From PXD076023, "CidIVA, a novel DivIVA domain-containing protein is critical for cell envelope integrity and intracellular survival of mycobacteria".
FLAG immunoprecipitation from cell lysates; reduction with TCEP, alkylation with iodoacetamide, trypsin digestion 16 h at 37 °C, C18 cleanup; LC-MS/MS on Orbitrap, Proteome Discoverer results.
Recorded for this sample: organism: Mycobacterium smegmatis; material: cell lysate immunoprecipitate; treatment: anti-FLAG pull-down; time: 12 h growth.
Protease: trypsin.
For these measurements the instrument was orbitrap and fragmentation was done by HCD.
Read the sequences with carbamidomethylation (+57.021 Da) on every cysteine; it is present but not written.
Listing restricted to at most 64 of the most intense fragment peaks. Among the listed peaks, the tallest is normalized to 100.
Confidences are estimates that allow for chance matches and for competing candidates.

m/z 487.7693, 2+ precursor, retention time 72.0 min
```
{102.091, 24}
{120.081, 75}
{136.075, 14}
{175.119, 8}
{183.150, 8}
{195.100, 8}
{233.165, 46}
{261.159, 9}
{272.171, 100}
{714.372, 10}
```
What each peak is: 175.119 = y1+ +R, 272.171 = y2+ +P, 714.372 = y6+, 261.159 = b2+ +FI, 233.165 = a2+, 120.081 = immonium F
Peptide call: FILDVDPR [good]
Modifications: none
Theoretical neutral mass: 973.5233 Da
Precursor error: +0.8 ppm
Residues whose order the peaks leave open: F1-I2, L3-D6